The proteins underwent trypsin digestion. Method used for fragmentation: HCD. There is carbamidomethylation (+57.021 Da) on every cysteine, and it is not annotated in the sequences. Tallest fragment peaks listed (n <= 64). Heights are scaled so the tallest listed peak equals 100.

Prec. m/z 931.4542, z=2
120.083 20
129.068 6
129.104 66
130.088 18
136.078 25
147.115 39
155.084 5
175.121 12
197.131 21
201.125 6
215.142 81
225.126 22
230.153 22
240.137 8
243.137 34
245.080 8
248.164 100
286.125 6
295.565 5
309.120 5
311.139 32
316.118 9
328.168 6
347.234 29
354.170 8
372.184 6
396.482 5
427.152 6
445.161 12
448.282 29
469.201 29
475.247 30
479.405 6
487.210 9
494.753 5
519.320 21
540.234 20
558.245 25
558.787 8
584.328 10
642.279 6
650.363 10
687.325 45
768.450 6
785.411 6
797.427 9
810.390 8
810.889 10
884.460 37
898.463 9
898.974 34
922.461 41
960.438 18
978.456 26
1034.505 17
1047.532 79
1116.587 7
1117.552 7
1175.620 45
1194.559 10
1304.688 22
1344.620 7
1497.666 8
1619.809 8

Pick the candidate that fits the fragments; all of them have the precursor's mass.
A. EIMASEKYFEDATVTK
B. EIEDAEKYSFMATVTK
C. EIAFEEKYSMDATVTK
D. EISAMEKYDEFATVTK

Answer: B

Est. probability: 99%
Peaks accounted for: 120.083: Imm-F; 129.104: y(1)-18; 130.088: y(1)-17; 136.078: Imm-Y; 147.115: y(1); 201.125: int TV; 215.142: a(2); 225.126: b(2)-18; 230.153: y(2)-18; 243.137: b(2); 245.080: int ED; 248.164: y(2); 316.118: int EDA; 347.234: y(3); 354.170: b(3)-18; 372.184: b(3); 445.161: int EDAE; 448.282: y(4); 469.201: b(4)-18; 487.210: b(4); 519.320: y(5); 540.234: b(5)-18; 558.245: b(5); 650.363: y(6); 797.427: y(7); 810.390: y(14)^2+; 810.889: y(14)^2+ isotope; 884.460: y(8); 922.461: precursor-18^2+; 960.438: b(8)-18; 978.456: b(8); 1047.532: y(9); 1175.620: y(10); 1194.559: b(10)-18; 1304.688: y(11); 1497.666: b(13)-18